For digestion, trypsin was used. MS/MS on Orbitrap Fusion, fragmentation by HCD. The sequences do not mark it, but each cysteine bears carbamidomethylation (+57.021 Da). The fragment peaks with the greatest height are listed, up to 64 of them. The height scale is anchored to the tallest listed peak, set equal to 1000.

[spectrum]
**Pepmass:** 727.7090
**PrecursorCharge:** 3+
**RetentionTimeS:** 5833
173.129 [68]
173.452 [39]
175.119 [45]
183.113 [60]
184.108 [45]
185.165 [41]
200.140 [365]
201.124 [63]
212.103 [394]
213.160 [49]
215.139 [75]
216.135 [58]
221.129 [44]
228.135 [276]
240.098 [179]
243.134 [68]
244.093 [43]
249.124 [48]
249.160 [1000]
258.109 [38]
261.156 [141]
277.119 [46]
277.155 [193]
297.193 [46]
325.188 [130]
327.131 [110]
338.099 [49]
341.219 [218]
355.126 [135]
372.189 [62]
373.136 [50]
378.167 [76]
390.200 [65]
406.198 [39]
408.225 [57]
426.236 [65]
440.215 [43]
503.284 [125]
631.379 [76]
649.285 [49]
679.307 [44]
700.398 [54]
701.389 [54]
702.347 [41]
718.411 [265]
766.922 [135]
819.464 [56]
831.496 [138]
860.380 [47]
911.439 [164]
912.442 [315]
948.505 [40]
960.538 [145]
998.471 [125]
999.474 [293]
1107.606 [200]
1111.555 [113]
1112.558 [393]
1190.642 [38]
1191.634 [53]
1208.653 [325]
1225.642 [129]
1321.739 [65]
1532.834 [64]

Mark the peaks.
y_2 +NK (261.16), y_3 +E (390.20), y_4 +L (503.28), y_5 +K (631.38), y_6 +S (718.41), y_7 +I (831.50), y_8 +E (960.54), y_9 +F (1107.61), y_10 +T (1208.65), y_11 +I (1321.74), y_13 +PN (1532.83), y_13^2 (766.92), b_2 +YI (277.16), b_3 +E (406.20), b_5 +QD (649.29), b_7 +PN (860.38), y_3-H2O (372.19), y_6-H2O (700.40), y_6-NH3 (701.39), y_10-H2O (1190.64), y_10-NH3 (1191.63), a_2 (249.16), int IS-CO (173.13), int IS-H2O (183.11), int PN-CO (184.11), int IS (201.12), int PN (212.10), int IT (215.14), int SK (216.14), int TF-CO (221.13), int EQ-H2O (240.10), int IE (243.13), int QD (244.09), int TF (249.12), int EQ (258.11), int FE (277.12), int PNI (325.19), int DPN (327.13), int EQD-H2O (355.13), int EQD (373.14), int TFE (378.17), int PNIT (426.24), int DPNI (440.22), int PNITFE (702.35)

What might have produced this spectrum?
  YIEQDPNITFEISKLENK [confident]
Further peaks fit a co-eluting peptide: NLILSPYFSAGNR/2 at m/z 726.39, with y_1 (175.12), b_2 (228.14), b_3 (341.22), y_8 (911.44), y_9 (998.47), y_10 (1111.56)